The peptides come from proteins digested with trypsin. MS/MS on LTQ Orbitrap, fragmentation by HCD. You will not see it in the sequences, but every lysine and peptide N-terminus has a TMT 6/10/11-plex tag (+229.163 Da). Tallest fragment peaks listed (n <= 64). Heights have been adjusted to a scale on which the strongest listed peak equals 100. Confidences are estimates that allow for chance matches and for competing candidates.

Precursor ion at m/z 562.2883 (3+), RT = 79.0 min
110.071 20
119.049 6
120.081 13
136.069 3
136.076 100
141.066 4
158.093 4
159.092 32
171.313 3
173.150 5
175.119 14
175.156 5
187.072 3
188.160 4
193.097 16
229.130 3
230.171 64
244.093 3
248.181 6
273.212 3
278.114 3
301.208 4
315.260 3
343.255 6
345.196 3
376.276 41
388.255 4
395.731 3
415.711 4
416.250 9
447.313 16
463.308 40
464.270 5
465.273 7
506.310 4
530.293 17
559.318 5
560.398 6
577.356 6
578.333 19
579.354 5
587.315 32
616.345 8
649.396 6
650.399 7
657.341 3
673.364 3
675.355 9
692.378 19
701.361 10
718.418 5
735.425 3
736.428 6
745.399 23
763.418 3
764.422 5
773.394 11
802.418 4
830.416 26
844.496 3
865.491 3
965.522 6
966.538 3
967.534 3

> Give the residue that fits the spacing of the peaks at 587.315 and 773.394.
For a gap of 186.079, the match is tryptophan (W), with residue mass 186.079.

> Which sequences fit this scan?
WNGWGYNDSK
Match confidence: confident, 99%

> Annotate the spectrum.
376.276 (y1+); 463.308 (y2+); 578.333 (y3+); 692.378 (y4+); 416.250 (b1+); 530.293 (b2+); 587.315 (b3+); 773.394 (b4+); 830.416 (b5+); 675.355 (y4-NH3+); 388.255 (a1+); 559.318 (a3+); 745.399 (a4+); 802.418 (a5+); 278.114 (int(YN)); 136.076 (immonium Y); 159.092 (immonium W); 230.171 (cleaved tag)

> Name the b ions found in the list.
b1, b2, b3, b4 and b5.

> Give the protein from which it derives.
Alkyldihydroxyacetonephosphate synthase, peroxisomal (AGPS, O00116), residues 93 to 102.

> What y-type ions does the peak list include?
y1, y2, y3 and y4.

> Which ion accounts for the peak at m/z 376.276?
The peak at m/z 376.276 is y1+: the last residue (K), charge 1+.